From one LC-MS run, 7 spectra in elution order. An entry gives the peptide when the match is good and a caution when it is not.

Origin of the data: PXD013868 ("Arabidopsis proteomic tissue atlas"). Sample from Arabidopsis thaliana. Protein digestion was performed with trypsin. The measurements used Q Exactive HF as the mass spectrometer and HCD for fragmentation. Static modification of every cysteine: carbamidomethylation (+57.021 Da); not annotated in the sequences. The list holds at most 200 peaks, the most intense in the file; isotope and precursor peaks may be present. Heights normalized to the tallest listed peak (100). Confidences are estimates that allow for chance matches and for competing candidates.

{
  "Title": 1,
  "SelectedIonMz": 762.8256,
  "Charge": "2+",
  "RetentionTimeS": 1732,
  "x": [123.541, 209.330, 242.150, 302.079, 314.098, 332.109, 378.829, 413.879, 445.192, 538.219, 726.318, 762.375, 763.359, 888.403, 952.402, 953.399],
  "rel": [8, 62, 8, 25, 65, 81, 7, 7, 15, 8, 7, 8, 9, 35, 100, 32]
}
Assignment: DSEIQPESTM(+15.99)ESR (probable)
Interpreted peaks:
* 242.150 = int IQ
* 314.098 = b3-H2O
* 332.109 = b3
* 445.192 = b4
* 538.219 = y4
* 726.318 = y6
* 888.403 = y8-CH4SO
* 952.402 = y8
* 953.399 = y8 isotope

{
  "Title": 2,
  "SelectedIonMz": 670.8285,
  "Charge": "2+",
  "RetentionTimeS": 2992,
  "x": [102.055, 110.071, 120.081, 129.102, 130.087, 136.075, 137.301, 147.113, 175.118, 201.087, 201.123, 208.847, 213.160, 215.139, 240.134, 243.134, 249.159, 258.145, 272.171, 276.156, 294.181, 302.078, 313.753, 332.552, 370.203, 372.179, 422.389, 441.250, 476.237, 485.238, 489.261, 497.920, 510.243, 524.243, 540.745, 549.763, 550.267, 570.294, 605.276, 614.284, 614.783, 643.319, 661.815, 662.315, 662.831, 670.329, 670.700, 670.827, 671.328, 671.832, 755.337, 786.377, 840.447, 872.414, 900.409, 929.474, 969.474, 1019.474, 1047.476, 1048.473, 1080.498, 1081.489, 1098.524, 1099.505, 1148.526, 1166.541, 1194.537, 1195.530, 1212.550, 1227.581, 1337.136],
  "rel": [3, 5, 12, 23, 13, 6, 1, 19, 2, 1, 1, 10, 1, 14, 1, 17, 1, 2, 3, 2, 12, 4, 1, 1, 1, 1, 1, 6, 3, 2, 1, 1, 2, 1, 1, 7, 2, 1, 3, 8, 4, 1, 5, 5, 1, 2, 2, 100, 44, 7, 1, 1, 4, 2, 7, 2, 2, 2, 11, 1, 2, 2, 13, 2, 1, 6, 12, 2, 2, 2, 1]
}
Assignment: LEEENREFFK (secure)
Interpreted peaks:
* 102.055 = Imm-E
* 120.081 = Imm-F
* 129.102 = y1-H2O
* 130.087 = y1-NH3
* 147.113 = y1
* 215.139 = a2
* 243.134 = b2
* 294.181 = y2
* 372.179 = b3
* 441.250 = y3
* 476.237 = y7-H2O(2+)
* 485.238 = y7(2+)
* 524.243 = b8(2+)
* 549.763 = y8(2+)
* 550.267 = y8(2+) isotope
* 570.294 = y4
* 605.276 = y9-H2O(2+)
* 614.284 = y9(2+)
* 614.783 = y9(2+) isotope
* 661.815 = precursor-H2O(2+)
* 662.315 = precursor-NH3(2+)
* 670.827 = precursor(2+)
* 671.328 = precursor(2+) isotope
* 671.832 = precursor(2+) 2nd isotope
* 840.447 = y6
* 872.414 = a7
* 900.409 = b7
* 969.474 = y7
* 1019.474 = a8
* 1047.476 = b8
* 1048.473 = b8 isotope
* 1080.498 = y8-H2O
* 1081.489 = y8-NH3
* 1098.524 = y8
* 1166.541 = a9
* 1194.537 = b9
* 1195.530 = b9 isotope
* 1227.581 = y9

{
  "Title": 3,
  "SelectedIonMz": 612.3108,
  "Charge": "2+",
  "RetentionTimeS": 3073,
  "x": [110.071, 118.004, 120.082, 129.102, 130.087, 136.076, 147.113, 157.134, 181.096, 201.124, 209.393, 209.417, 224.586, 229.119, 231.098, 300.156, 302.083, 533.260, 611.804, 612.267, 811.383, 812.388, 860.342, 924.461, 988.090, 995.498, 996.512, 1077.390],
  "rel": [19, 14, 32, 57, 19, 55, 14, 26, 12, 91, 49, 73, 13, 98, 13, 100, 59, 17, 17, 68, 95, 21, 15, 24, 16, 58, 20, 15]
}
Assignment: VEAIGETDVYK (probable)
Interpreted peaks:
* 129.102 = y1-H2O
* 130.087 = y1-NH3
* 136.076 = Imm-Y
* 147.113 = y1
* 201.124 = a2
* 229.119 = b2
* 231.098 = int ET
* 300.156 = b3
* 811.383 = y7
* 812.388 = y7 isotope
* 924.461 = y8
* 995.498 = y9

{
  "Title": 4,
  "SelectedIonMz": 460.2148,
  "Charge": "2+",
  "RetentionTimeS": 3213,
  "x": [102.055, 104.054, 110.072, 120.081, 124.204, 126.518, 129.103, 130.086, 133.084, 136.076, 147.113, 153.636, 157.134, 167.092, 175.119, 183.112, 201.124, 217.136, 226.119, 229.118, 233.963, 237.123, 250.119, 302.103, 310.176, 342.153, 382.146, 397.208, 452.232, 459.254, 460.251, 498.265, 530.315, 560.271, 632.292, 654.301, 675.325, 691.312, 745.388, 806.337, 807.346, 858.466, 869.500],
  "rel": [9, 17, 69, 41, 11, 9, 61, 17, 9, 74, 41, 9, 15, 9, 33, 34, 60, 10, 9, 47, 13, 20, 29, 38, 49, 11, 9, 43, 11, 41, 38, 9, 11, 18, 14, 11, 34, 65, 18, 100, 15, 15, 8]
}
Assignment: LDMYSYK (secure)
Interpreted peaks:
* 104.054 = Imm-M
* 129.103 = y1-H2O
* 130.086 = y1-NH3
* 136.076 = Imm-Y
* 147.113 = y1
* 201.124 = a2
* 229.118 = b2
* 310.176 = y2
* 382.146 = int MYS
* 397.208 = y3
* 560.271 = y4
* 691.312 = y5
* 806.337 = y6
* 807.346 = y6 isotope

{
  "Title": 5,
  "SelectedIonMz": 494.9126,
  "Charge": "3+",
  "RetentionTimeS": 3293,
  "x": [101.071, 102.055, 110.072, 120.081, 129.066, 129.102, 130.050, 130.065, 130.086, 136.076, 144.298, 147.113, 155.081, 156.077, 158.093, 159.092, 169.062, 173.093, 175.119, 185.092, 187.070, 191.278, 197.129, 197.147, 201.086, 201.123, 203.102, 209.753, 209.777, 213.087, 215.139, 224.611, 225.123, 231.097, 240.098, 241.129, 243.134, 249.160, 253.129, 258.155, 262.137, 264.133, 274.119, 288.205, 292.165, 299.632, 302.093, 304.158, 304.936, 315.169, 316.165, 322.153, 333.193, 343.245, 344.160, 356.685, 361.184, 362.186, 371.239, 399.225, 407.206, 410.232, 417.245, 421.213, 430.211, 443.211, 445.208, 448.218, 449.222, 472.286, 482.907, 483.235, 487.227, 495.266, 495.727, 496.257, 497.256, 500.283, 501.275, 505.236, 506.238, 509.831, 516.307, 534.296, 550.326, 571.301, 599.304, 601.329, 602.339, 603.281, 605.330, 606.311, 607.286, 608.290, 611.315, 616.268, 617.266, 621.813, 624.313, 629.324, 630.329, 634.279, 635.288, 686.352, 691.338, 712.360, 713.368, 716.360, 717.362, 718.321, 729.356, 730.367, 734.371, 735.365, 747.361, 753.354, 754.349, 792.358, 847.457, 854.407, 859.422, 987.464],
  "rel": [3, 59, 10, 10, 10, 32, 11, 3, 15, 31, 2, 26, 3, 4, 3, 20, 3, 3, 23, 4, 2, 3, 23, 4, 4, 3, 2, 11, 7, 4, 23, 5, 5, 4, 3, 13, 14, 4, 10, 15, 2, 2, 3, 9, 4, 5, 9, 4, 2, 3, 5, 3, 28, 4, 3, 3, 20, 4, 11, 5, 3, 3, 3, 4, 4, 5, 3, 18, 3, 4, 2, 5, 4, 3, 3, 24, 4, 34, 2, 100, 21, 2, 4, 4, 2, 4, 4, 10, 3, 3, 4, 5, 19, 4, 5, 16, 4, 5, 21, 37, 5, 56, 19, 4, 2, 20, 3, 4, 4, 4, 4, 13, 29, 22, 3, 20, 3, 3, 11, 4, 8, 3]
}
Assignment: TRLEETEQYWK (secure)
Interpreted peaks:
* 101.071 = Imm-Q
* 102.055 = Imm-E
* 129.102 = y1-H2O
* 130.086 = y1-NH3
* 136.076 = Imm-Y
* 147.113 = y1
* 159.092 = Imm-W
* 241.129 = b2-NH3
* 258.155 = b2
* 315.169 = b5(2+)
* 316.165 = y2-NH3
* 333.193 = y2
* 343.245 = a3
* 356.685 = b6-H2O(2+)
* 371.239 = b3
* 421.213 = b7-H2O(2+)
* 430.211 = b7(2+)
* 472.286 = a4
* 500.283 = b4
* 601.329 = a5
* 607.286 = y4-NH3
* 608.290 = y4-NH3 isotope
* 611.315 = b5-H2O
* 624.313 = y4
* 629.324 = b5
* 630.329 = b5 isotope
* 691.338 = y10(2+)
* 712.360 = b6-H2O
* 713.368 = b6-H2O isotope
* 730.367 = b6
* 753.354 = y5
* 854.407 = y6
* 859.422 = b7
* 987.464 = b8

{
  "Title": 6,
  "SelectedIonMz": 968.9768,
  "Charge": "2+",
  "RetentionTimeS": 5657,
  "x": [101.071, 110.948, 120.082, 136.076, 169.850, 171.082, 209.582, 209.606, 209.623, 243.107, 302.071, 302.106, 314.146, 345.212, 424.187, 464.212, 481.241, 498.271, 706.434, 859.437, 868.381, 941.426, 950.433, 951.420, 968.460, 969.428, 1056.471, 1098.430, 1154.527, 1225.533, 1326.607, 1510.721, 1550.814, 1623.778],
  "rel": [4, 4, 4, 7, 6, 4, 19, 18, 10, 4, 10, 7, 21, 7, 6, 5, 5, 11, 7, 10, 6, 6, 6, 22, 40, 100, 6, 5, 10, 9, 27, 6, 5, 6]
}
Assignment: ANQLAITAVDDVSSFEEK (probable)
Interpreted peaks:
* 101.071 = Imm-Q
* 120.082 = Imm-F
* 314.146 = b3
* 481.241 = b5-NH3
* 498.271 = b5
* 1154.527 = y10
* 1326.607 = y12
* 1510.721 = y14

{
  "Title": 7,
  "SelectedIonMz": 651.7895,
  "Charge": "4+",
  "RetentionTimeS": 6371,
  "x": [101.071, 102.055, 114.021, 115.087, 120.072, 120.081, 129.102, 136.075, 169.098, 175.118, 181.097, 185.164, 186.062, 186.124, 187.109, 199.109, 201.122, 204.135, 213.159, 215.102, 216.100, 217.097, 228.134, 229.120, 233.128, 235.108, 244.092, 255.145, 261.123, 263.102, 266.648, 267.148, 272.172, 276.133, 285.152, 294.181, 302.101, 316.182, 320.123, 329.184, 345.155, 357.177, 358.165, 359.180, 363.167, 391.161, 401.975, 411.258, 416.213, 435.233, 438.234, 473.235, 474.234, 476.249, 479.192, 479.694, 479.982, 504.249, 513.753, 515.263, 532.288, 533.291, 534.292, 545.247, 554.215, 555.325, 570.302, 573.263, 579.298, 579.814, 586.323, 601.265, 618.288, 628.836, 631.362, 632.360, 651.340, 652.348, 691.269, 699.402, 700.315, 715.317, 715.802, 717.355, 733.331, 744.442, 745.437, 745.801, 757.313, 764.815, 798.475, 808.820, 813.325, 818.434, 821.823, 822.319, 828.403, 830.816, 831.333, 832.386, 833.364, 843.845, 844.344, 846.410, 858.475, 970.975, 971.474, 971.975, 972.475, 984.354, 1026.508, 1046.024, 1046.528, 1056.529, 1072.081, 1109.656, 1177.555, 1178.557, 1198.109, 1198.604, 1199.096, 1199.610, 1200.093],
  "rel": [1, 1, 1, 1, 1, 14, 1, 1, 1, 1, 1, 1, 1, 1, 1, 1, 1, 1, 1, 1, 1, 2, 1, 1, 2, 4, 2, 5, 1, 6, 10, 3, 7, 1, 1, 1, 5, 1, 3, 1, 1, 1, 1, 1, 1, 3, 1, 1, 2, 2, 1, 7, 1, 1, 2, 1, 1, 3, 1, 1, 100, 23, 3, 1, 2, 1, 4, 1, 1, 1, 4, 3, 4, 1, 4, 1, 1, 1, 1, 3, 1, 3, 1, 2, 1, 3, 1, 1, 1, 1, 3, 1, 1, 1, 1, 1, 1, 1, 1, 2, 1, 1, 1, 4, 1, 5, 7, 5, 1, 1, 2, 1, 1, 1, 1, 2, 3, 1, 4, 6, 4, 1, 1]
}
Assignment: unassigned